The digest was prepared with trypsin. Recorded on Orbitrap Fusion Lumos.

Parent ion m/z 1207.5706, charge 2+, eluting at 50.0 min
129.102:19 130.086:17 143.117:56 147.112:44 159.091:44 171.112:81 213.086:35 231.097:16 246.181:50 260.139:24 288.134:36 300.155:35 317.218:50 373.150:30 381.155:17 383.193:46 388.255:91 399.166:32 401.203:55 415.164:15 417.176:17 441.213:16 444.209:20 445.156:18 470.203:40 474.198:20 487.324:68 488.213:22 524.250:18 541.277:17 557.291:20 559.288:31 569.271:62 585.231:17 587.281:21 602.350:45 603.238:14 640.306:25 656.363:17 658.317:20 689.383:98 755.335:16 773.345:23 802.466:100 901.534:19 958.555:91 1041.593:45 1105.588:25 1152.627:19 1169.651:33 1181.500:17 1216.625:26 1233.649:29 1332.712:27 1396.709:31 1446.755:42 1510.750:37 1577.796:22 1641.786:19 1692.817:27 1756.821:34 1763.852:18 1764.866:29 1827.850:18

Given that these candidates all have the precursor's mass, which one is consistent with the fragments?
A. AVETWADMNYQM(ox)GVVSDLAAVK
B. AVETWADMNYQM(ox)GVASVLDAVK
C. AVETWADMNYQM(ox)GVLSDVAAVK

C, that is, AVETWADMNYQM(ox)GVLSDVAAVK.

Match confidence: secure
Explained peaks: y1-H2O (129.102), y1-NH3 (130.086), a2 (143.117), y1 (147.112), imm. W (159.091), b2 (171.112), ET-H2O internal (213.086), ET internal (231.097), y2 (246.181), TW-CO internal (260.139), TW internal (288.134), b3 (300.155), y3 (317.218), WAD internal (373.150), b4-H2O (383.193), y4 (388.255), ETW-H2O internal (399.166), b4 (401.203), ETW internal (417.176), TWAD internal (474.198), y5 (487.324), ETWA internal (488.213), a5 (559.288), b5-H2O (569.271), b5 (587.281), y6 (602.350), b6-H2O (640.306), b6 (658.317), y7 (689.383), b7-H2O (755.335), b7 (773.345), y8 (802.466), y9 (901.534), y10 (958.555), y11-CH4SO (1041.593), y11 (1105.588), y12-CH4SO (1169.651), b10 (1181.500), y12-NH3 (1216.625), y12 (1233.649), y13-CH4SO (1332.712), y13 (1396.709), y14-CH4SO (1446.755), y14 (1510.750), y15-CH4SO (1577.796), y15 (1641.786), y16-CH4SO (1692.817), y16 (1756.821), y17-CH4SO (1763.852), y17-CH4SO isotope (1764.866), y17 (1827.850)